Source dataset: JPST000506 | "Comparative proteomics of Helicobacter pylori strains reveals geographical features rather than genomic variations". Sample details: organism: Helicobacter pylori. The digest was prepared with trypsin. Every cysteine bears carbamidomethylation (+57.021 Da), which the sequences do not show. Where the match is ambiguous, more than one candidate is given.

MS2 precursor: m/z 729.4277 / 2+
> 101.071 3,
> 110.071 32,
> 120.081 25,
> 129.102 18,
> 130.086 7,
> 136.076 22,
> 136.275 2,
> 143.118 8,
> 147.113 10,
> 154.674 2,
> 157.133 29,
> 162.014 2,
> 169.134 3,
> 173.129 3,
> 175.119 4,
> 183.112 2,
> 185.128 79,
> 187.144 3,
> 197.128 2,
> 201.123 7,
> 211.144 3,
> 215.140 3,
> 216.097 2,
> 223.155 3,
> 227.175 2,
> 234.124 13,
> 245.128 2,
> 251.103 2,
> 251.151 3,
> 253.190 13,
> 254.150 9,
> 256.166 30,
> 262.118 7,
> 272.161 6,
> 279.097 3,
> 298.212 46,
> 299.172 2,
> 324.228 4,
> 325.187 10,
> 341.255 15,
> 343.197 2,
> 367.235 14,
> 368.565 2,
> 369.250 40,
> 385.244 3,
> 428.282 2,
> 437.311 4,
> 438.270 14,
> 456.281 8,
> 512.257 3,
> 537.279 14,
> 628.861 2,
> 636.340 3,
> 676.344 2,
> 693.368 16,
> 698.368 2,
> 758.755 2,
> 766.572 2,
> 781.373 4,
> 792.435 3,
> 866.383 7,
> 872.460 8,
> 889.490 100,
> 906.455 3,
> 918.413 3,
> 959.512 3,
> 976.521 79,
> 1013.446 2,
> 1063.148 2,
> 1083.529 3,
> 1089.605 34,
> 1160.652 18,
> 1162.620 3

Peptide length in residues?
15 residues in total.

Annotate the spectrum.
175.12 → y1 +R
537.28 → y5
636.34 → y6 +V
693.37 → y7 +G
792.44 → y8 +V
889.49 → y9 +P
976.52 → y10 +S
1089.61 → y11 +L
1160.65 → y12 +A
185.13 → b2 +IA
298.21 → b3 +L
369.25 → b4 +A
245.13 → y2-NH3
676.34 → y7-NH3
872.46 → y9-NH3
157.13 → a2
341.26 → a4
169.13 → int PV-CO
173.13 → int LS-CO
183.11 → int LS-H2O
197.13 → int PV
201.12 → int LS
254.15 → int PVG
256.17 → int ALA
272.16 → int ALS
385.24 → int LALS
120.08 → Imm-F

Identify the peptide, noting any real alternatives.
IALALSPVGVGAFSR
Confidence: confident

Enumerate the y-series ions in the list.
y1, y5, y6, y7, y8, y9, y10, y11 and y12.

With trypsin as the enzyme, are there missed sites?
Count: 0.

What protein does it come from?
Oligoendopeptidase F, plasmid (pepF1, A0AAD1DBB7, Helicobacter pylori), residues 144 to 158 (shared; other genes: 35).

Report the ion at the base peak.
The signal at m/z 889.490 is annotated y9: the last 9 residues (PVGVGAFSR), charge 1+.